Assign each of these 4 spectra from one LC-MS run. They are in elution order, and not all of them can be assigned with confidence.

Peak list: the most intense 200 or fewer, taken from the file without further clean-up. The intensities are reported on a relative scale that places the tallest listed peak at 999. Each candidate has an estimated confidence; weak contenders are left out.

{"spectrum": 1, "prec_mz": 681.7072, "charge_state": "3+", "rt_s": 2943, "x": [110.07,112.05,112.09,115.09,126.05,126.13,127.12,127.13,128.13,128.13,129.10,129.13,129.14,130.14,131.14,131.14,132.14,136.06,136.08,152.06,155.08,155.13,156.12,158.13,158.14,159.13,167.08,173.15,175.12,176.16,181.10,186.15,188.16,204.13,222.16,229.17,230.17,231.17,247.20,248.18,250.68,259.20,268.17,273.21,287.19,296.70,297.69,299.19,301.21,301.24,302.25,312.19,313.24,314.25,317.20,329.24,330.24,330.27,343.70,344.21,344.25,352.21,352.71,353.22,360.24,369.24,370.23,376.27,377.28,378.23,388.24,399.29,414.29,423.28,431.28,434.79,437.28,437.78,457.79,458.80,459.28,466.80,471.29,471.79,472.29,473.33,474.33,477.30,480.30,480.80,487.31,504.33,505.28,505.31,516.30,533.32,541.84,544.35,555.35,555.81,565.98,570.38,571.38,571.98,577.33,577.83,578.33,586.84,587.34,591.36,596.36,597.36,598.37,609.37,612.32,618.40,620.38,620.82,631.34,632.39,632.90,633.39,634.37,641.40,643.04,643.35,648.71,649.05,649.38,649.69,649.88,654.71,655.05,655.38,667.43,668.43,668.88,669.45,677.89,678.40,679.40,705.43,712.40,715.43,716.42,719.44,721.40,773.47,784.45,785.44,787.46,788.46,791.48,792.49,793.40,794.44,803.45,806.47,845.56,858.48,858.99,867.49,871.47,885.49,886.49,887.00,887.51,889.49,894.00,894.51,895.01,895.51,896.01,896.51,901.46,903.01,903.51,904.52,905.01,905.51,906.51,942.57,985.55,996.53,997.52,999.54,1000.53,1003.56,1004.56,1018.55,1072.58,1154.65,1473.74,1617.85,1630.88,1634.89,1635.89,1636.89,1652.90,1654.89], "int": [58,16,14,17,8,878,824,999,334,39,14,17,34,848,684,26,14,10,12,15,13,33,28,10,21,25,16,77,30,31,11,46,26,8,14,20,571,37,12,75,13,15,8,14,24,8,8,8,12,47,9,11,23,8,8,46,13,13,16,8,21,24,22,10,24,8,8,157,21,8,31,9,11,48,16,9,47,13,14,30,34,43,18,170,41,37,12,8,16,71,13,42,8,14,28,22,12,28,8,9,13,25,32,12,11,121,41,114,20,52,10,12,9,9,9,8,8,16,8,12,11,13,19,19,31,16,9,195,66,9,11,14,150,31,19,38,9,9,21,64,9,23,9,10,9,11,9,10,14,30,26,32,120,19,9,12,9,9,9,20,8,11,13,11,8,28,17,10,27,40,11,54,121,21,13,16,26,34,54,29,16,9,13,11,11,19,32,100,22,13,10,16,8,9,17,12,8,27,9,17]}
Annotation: y1 +K(+229.16) (376.27) | y2 +Q (504.33) | y3 +S (591.36) | y4 +S (678.40) | y5 +L (791.48) | y7 +PD (1003.56) | b1 +(+229.16)-G (287.19) | b2 +T (388.24) | b3 +A (459.28) | b4 +G (516.30) | b5^2 +K(+229.16) (437.28) | y2-NH3 (487.31) | y5-H2O (773.47) | y7-H2O (985.55) | y8-H3PO4 (1072.58) | y9-H3PO4^2 (715.43) | b2-H2O (370.23) | b6-H3PO4 (942.57) | b6-H3PO4^2 (471.79) | b8-H3PO4 (1154.65) | b8-H3PO4^2 (577.83) | b9-H3PO4^2 (634.37) | b10-H3PO4^2 (677.89) | b11-H3PO4^2 (721.40) | b12-H3PO4^2 (785.44) | a1 (259.20) | a2 (360.24) | a3 (431.28) | precursor-H3PO4^3 (649.05) | cleaved tag (230.17) | reporter (126.13) | reporter (127.12) | reporter (127.13) | reporter (128.13) | reporter (128.13) | reporter (129.13) | reporter (129.14) | reporter (130.14) | reporter (131.14) | reporter (131.14) | reporter 13C (132.14) | cleaved tag 13C (231.17) | y1 13C (377.28) | b5^2 13C (437.78) | b6-H3PO4^2 13C (472.29) | b8-H3PO4^2 13C (578.33) | precursor-H3PO4^3 13C (649.38) | y4 13C (679.40) | y5 13C (792.49) | y7 13C (1004.56)
Peptide: (+229.16)-GTAGK(+229.16)S(+79.97)PDLSSQK(+229.16)
P(correct): 0.99
Bond coverage: 11 of 12 | Protein match: 1-phosphatidylinositol 3-phosphate 5-kinase (PIKFYVE, Q9Y2I7) | Species: Homo sapiens

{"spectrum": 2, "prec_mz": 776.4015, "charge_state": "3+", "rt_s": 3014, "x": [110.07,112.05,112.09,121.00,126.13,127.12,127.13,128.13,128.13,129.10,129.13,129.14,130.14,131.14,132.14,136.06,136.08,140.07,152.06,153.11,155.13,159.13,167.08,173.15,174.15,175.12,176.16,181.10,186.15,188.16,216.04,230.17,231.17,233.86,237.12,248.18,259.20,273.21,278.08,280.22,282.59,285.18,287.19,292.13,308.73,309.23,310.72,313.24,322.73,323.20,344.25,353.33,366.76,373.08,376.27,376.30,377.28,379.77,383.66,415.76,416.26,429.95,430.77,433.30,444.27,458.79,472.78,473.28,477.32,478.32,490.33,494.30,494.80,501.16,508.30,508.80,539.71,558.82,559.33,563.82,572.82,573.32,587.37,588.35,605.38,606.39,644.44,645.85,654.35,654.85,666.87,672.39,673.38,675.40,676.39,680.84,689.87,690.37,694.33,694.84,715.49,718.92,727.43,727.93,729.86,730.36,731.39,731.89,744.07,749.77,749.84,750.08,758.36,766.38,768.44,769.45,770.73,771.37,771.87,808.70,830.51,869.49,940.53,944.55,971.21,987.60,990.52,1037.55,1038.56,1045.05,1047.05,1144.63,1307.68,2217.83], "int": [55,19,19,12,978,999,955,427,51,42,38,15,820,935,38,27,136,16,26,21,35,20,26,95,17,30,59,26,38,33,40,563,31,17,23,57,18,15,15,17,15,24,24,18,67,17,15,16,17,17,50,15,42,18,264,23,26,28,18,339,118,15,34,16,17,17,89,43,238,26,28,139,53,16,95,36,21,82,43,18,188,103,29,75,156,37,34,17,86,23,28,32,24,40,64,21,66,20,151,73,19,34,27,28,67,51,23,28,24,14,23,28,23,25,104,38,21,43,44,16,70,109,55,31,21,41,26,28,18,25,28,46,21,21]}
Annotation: y1 +K(+229.16) (376.27) | y2 +T (477.32) | y3 +Q (605.38) | y4 +Y (768.44) | y5 +T (869.49) | y6 +A (940.53) | b1 +(+229.16)-G (287.19) | b2 +K(+229.16) (644.44) | b2^2 (322.73) | b3 +A (715.49) | b4 +D (830.51) | b4^2 (415.76) | b5^2 +G (444.27) | b6 +G (944.55) | b6^2 (472.78) | b7^2 +A (508.30) | b8 +E (1144.63) | b8^2 (572.82) | b9^2 +Y(+79.97) (694.33) | b10^2 +A (729.86) | y3-H2O (587.37) | y3-NH3 (588.35) | b8-H2O^2 (563.82) | b11-H2O^2 (771.37) | a1 (259.20) | precursor-NH3^3 (770.73) | YQ internal (292.13) | EY(+79.97) internal (373.08) | Imm-Y (136.08) | Imm-Y(ph) (216.04) | cleaved tag (230.17) | reporter (126.13) | reporter (127.12) | reporter (127.13) | reporter (128.13) | reporter (128.13) | reporter (129.13) | reporter (129.14) | reporter (130.14) | reporter (131.14) | reporter 13C (132.14) | cleaved tag 13C (231.17) | y1 13C (377.28) | b4^2 13C (416.26) | b6^2 13C (473.28) | y2 13C (478.32) | b7^2 13C (508.80) | b8^2 13C (573.32) | y3 13C (606.39) | b9^2 13C (694.84) | b10^2 13C (730.36) | y4 13C (769.45) | b11-H2O^2 13C (771.87)
Peptide: (+229.16)-GK(+229.16)ADGGAEY(+79.97)ATYQTK(+229.16)
P(correct): 0.99
Bond coverage: 14 of 14

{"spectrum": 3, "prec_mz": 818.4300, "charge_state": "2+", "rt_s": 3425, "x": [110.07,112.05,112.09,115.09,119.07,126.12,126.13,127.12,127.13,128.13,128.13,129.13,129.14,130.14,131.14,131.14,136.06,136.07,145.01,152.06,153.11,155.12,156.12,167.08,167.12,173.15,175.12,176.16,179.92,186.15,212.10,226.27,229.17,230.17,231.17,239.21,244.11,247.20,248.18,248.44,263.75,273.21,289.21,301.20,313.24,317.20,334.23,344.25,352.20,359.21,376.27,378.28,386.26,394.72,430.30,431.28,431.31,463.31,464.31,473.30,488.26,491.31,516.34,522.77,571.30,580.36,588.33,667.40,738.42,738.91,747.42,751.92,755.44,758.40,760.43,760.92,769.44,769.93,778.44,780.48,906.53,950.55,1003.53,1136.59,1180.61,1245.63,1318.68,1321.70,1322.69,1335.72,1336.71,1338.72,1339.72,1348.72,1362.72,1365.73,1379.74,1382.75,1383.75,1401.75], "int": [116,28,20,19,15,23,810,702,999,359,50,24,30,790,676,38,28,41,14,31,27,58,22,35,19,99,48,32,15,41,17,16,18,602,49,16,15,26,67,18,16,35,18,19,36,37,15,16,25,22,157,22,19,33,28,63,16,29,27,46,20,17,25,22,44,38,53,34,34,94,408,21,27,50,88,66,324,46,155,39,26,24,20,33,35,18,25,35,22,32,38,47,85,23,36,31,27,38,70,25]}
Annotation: y1 +K(+229.16) (376.27) | y3 +GF (580.36) | y4 +S (667.40) | y5 +L (780.48) | b1 +(+229.16)-S (317.20) | b2 +R (473.30) | b3 +D (588.33) | y7-H3PO4 (950.55) | b3-NH3 (571.30) | b5-H3PO4 (758.40) | a1 (289.21) | precursor-H3PO4^2 (769.44) | Imm-R-NH3 (112.09) | cleaved tag (230.17) | reporter (126.12) | reporter (126.13) | reporter (127.12) | reporter (127.13) | reporter (128.13) | reporter (128.13) | reporter (129.13) | reporter (129.14) | reporter (130.14) | reporter (131.14) | reporter (131.14) | cleaved tag 13C (231.17) | precursor-H3PO4^2 13C (769.93)
Peptide: (+229.16)-SRDTS(+79.97)LSGFK(+229.16)
P(correct): 0.60
Competing matches: (+229.16)-SRDT(+79.97)SLSGFK(+229.16) (0.40)
Protein match: Solute carrier family 12 member 7 (SLC12A7, Q9Y666) | Species: Homo sapiens

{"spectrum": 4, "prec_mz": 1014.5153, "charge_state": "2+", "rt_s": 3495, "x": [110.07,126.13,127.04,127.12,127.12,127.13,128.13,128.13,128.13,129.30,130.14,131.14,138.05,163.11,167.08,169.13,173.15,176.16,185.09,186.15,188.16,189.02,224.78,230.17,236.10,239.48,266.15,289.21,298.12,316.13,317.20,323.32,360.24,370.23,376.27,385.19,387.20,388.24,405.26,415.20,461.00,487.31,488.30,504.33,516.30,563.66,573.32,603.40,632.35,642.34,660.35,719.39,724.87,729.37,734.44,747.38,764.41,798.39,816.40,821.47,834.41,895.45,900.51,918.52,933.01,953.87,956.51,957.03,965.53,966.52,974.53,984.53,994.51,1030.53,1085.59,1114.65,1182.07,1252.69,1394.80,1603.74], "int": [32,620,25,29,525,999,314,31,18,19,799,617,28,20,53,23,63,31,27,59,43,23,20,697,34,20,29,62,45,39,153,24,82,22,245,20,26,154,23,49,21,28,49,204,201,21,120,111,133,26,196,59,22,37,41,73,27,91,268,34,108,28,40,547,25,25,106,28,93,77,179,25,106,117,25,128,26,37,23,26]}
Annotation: y1 +K(+229.16) (376.27) | y2 +Q (504.33) | y3 +V (603.40) | y4 +M (734.44) | y5 +S (821.47) | y6 +P (918.52) | y8 +PV (1114.65) | b1 +(+229.16)-S (317.20) | b2 +A (388.24) | b3 +Q (516.30) | b4 +G (573.32) | b5 +S (660.35) | b6 +S (747.38) | y2-NH3 (487.31) | y6-H2O (900.51) | b2-H2O (370.23) | b5-H2O (642.34) | b6-H2O (729.37) | b7-H3PO4 (816.40) | a1 (289.21) | a2 (360.24) | a3 (488.30) | a5 (632.35) | a6 (719.39) | precursor-H3PO4^2 (965.53) | PS-H2O internal (167.08) | PS internal (185.09) | PSM-H2O internal (298.12) | PSM internal (316.13) | VPSM internal (415.20) | cleaved tag (230.17) | reporter (126.13) | reporter (127.12) | reporter (127.12) | reporter (127.13) | reporter (128.13) | reporter (128.13) | reporter (128.13) | reporter (130.14) | reporter (131.14)
Peptide: (+229.16)-SAQGSSS(+79.97)PVPSMVQK(+229.16)
P(correct): 0.98
Bond coverage: 13 of 14 | Protein match: Nuclear pore complex protein Nup214 (NUP214, P35658) | Species: Homo sapiens

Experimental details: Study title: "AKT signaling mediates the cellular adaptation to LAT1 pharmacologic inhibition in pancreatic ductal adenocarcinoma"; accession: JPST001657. The biological material was derived from Homo sapiens. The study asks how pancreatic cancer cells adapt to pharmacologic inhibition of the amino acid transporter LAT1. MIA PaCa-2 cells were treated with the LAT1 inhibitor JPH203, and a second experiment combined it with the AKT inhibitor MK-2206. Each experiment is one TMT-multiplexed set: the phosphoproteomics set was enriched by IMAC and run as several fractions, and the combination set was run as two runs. The proteins had been digested by trypsin. Mass spectrometer used: Q Exactive.